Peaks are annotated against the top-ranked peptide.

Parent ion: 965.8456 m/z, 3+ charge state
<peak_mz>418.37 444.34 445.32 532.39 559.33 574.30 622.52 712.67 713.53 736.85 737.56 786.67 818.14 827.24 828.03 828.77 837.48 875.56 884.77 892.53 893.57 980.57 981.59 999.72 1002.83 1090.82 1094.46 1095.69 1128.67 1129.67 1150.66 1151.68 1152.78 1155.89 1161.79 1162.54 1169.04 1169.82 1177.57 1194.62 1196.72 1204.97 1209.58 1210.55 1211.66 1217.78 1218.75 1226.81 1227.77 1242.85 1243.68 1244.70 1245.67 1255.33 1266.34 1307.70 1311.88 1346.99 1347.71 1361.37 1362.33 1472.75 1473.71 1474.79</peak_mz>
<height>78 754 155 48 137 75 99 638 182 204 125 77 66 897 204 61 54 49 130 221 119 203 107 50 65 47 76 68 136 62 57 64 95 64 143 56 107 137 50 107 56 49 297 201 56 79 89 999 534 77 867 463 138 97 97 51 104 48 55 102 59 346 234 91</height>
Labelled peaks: 444.34 is y4; 559.33 is y5; 892.53 is y8; 712.67 is y12^2; 827.24 is y15^2; 884.77 is y16^2; 1161.79 is y21^2; 574.30 is b2; 999.72 is b6; 1128.67 is b7; 1243.68 is b8; 622.52 is b8^2; 1472.75 is b11; 786.67 is b12^2; 1002.83 is b15^2; 1169.04 is b18^2; 1226.81 is b19^2; 1255.33 is b20^2; 1311.88 is b21^2; 1361.37 is b22^2; 1194.62 is y10-NH3; 1307.70 is y11-NH3; 1152.78 is y21-H2O^2; 1217.78 is b19-H2O^2; 736.85 is b11^2 or b17^3; 445.32 is y4 M+1; 893.57 is y8 M+1; 1129.67 is b7 M+1; 1244.70 is b8 M+1; 1473.71 is b11 M+1
Call: [+304.2054]-IRPTVQEDGGDVIYRGFEDGIVR
P(correct): 99%
Mods: an iTRAQ 8-plex tag on the N-terminus
Calculated monoisotopic mass: 2894.5193 Da
Mass error: -1.5 ppm
Matched intensity: 68%
Cleavages seen: 12 of 22

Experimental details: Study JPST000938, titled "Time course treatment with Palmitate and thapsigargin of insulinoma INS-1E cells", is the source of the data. Taxonomy: Rattus rattus. Sample conditions: material: INS-1E insulinoma cells; strain: INS-1E. Proteolytic enzyme: trypsin. Fragmentation by CID; spectra measured on LTQ Orbitrap Velos. Fragments were measured at unit resolution, so match them within 0.5 m/z.